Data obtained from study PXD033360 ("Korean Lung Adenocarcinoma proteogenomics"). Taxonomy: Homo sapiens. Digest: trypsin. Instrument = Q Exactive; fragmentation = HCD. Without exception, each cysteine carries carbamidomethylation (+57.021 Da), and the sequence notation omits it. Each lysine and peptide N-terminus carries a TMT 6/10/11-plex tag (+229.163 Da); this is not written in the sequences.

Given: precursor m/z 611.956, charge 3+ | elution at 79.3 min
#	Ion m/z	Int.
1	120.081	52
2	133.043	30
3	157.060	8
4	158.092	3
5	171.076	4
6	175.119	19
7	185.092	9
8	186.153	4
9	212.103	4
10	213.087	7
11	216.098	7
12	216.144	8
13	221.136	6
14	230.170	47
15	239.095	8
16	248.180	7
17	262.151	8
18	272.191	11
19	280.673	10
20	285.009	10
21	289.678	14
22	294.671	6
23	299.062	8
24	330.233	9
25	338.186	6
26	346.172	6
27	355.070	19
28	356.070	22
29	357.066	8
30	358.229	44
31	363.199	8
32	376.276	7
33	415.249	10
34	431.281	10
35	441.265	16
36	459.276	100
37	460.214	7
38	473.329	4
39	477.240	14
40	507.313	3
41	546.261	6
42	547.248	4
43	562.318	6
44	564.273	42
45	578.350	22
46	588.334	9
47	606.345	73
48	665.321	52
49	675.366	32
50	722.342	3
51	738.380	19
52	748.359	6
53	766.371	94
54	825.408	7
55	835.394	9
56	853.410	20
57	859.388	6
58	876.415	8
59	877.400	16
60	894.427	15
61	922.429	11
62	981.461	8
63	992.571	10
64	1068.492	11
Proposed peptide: QTFCSSQTTSNTSR
Confidence in the match: 99%
Formula: C70[13C]4H121N22[15N]O29S; Theoretical neutral mass: 1832.8526 Da; From protein: DNA-directed RNA polymerase III subunit RPC5 (POLR3E, Q9NVU0); Stretches of unproven order: none
Fragment ions: y(1) (175.119) | y(2) (262.151) | y(3) (363.199) | y(4) (477.240) | y(5) (564.273) | y(6) (665.321) | y(8) (894.427) | y(9) (981.461) | b(1) (358.229) | b(2) (459.276) | b(3) (606.345) | b(4) (766.371) | b(5) (853.410) | b(7) (1068.492) | y(1)-NH3 (158.092) | y(3)-NH3 (346.172) | y(4)-NH3 (460.214) | y(5)-H2O (546.261) | y(5)-NH3 (547.248) | y(8)-H2O (876.415) | y(8)-NH3 (877.400) | b(2)-H2O (441.265) | b(3)-H2O (588.334) | b(4)-H2O (748.359) | b(5)-H2O (835.394) | b(6)-H2O (922.429) | a(1) (330.233) | a(2) (431.281) | a(3) (578.350) | a(4) (738.380) | a(5) (825.408) | SQ internal (216.098) | immonium F (120.081) | immonium C(cam) (133.043) | intact tag (230.170)